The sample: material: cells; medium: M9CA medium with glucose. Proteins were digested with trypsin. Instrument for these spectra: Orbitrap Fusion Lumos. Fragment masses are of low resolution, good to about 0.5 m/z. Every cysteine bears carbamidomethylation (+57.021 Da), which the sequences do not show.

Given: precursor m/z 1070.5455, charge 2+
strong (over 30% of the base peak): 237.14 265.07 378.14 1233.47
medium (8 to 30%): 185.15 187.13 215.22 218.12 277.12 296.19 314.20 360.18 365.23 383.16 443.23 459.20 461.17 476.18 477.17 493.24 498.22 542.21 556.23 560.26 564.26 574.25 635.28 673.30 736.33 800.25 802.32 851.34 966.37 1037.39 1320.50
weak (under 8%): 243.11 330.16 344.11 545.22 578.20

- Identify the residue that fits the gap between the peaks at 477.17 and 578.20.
  The difference is 101.03, which corresponds to threonine (T), residue mass 101.05.

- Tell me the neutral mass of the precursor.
  The expression (m/z − 1.00728) × 2 evaluates to 2139.076 Da.

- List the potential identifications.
  TYLVTLESPVADDTAAQFAK
Conf.: 0.99

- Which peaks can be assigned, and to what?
  218.12 is y2; 237.14 is a2; 265.07 is b2; 360.18 is b3-H2O; 365.23 is y3; 378.14 is b3; 459.20 is b4-H2O; 476.18 is y4-NH3; 477.17 is b4; 493.24 is y4; 560.26 is b5-H2O; 564.26 is y5; 578.20 is b5; 635.28 is y6; 673.30 is b6-H2O; 736.33 is y7; 802.32 is b7-H2O; 851.34 is y8; 966.37 is y9; 1037.39 is y10; 1233.47 is y12; 1320.50 is y13

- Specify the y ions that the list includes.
  y2, y3, y4, y5, y6, y7, y8, y9, y10, y12 and y13.

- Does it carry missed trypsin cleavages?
  The peptide contains none.

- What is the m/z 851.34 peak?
  Ion y8 is the peak at m/z 851.34: the last 8 residues (DTAAQFAK), charge 1+.